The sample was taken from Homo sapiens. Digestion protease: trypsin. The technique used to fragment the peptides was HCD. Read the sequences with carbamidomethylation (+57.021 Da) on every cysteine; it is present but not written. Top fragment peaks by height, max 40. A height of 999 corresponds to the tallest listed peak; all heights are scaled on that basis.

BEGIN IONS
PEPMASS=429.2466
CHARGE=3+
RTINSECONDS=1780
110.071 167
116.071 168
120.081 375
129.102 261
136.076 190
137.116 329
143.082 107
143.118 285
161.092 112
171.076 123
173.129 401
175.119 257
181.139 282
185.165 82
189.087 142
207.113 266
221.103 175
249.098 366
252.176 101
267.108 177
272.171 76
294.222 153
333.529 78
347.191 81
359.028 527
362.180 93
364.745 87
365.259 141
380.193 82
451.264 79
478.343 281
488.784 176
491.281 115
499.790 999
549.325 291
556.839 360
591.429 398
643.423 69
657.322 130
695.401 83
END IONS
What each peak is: {"175.119": "y1", "451.264": "y8++", "499.790": "y9++", "333.529": "y9+++", "549.325": "y10++", "189.087": "b2", "491.281": "y9-NH3++", "171.076": "b2-H2O", "161.092": "a2"}
Peptide: STVPVRAAESIR
Match confidence: 0.90
Runners-up: nothing close
Mods: none | Calculated monoisotopic mass: 1284.7150 Da | Bonds covered: 4 of 11 | Protein match: UDP-glucose 6-dehydrogenase (UGDH, O60701) | Taxon: Homo sapiens | Observed mass: 1284.718 Da | Stretches of unproven order: S1-T2, V5-I11